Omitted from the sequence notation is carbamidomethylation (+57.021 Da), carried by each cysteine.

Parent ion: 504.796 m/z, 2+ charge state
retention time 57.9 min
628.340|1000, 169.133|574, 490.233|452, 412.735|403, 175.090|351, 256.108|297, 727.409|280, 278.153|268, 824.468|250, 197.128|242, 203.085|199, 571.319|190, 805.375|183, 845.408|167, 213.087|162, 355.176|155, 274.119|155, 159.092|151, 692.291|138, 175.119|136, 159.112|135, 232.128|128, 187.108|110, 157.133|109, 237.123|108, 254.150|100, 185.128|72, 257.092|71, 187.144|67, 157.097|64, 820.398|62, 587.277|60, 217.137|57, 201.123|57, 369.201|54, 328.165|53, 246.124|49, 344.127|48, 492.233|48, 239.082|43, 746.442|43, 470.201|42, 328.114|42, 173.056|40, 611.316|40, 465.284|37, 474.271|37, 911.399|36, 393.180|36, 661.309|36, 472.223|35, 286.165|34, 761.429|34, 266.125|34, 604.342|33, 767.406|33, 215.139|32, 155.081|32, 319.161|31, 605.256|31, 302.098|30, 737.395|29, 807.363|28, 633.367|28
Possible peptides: {"LAPVGPGIER": "near certain"}
Modified residues: none; Formula: C45H77N13O13; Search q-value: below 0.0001; Protein match: Replication restart protein PriA (priA, Q5LNS6); Protein positions: 492-501; Taxon: Ruegeria pomeroyi; Observed mass: 1007.577 Da
Peaks accounted for: y_1 (175.12), y_4 (474.27), y_5 (571.32), y_5^2 (286.17), y_6 (628.34), y_7 (727.41), y_8 (824.47), y_8^2 (412.74), b_2 (185.13), y_6-NH3 (611.32), a_2 (157.13), internal PVG (254.15)

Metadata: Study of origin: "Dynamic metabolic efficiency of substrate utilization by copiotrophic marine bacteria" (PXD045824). The study covers Alteromonas macleodii and Ruegeria pomeroyi DSS-3. Sample conditions: strain: DSS-3; material: cells; medium: acetate. Peptides were generated by digestion with trypsin. Measured on Orbitrap Fusion.